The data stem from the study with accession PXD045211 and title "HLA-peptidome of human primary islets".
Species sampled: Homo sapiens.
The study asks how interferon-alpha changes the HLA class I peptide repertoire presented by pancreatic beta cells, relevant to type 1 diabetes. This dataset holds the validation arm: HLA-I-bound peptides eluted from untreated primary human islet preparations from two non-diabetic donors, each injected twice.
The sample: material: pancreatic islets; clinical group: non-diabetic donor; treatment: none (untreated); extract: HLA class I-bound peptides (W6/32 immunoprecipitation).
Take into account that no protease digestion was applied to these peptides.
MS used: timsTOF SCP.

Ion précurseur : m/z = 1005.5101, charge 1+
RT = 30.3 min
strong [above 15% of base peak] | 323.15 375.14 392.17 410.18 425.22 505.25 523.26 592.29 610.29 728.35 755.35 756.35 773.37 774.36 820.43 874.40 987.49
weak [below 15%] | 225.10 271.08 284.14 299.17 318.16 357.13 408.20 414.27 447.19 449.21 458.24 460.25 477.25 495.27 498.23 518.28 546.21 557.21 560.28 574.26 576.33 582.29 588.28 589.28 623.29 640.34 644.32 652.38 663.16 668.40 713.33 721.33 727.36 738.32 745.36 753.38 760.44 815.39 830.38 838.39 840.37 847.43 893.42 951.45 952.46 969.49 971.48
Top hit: GQHSISYTL
Assignment confidence: 99%
Modified residues: none | Molecular formula: C44H68N12O15 | Calculated monoisotopic mass: 1004.4927 Da | Cleavages seen: 7 of 8 | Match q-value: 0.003 | Precursor neutral mass: 1004.503 Da | Order taken from the database: G1-Q2
Annotation: b5-H2O at 505.25; b5 at 523.26; b3 at 323.15; b8 at 874.40; y7 at 820.43; b4 at 410.18; b7-H2O at 755.35; b6 at 610.29; prec-H2O at 987.49; b6-H2O at 592.29; b4-H2O at 392.17; internal-HSIS at 425.22; b7 at 773.37; b7-NH3 at 756.35; a7 at 745.36; internal-HS at 225.10; a5 at 495.27